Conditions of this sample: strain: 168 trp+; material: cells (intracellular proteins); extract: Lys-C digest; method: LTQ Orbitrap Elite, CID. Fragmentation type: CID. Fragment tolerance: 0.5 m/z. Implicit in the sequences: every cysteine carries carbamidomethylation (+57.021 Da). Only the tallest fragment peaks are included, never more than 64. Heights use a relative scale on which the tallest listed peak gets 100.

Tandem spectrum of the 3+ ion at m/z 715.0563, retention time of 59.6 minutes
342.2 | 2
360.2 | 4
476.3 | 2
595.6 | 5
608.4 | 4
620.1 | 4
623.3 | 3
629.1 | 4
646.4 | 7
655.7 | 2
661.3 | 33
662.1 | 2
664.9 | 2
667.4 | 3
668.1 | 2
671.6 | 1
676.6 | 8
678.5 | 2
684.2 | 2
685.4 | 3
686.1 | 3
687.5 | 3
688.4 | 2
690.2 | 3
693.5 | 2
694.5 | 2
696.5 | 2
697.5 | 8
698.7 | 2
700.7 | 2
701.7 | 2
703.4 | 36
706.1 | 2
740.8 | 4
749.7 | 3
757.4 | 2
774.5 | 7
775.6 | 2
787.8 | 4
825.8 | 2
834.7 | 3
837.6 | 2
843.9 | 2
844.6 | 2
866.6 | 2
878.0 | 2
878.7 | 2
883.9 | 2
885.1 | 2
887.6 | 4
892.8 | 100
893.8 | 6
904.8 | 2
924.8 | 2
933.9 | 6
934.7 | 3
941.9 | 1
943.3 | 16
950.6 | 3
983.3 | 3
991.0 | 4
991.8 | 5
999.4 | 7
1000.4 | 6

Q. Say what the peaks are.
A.
m/z 360.2: b4
m/z 476.3: y4
m/z 608.4: y11 2+
m/z 646.4: y6
m/z 661.3: y18-H2O 3+
m/z 664.9: y12 2+
m/z 685.4: b13 2+
m/z 774.5: y7
m/z 775.6: y7 isotope
m/z 878.0: b17 2+
m/z 887.6: y8
m/z 892.8: y16 2+
m/z 943.3: y17 2+

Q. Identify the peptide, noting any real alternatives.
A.
  GSNTPINMIRATLQGLSELK: secure, 99%

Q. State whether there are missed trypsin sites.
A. n = 1; after R10.

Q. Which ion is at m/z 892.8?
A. m/z 892.8 represents y16 2+, namely the last 16 residues (PINMIRATLQGLSELK), charge 2+.

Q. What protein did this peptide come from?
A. Small ribosomal subunit protein uS5 (rpsE, P21467), residues 129 to 148.

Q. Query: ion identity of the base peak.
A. m/z: 892.8 | Ion: y16 2+ | Description: the last 16 residues (PINMIRATLQGLSELK), charge 2+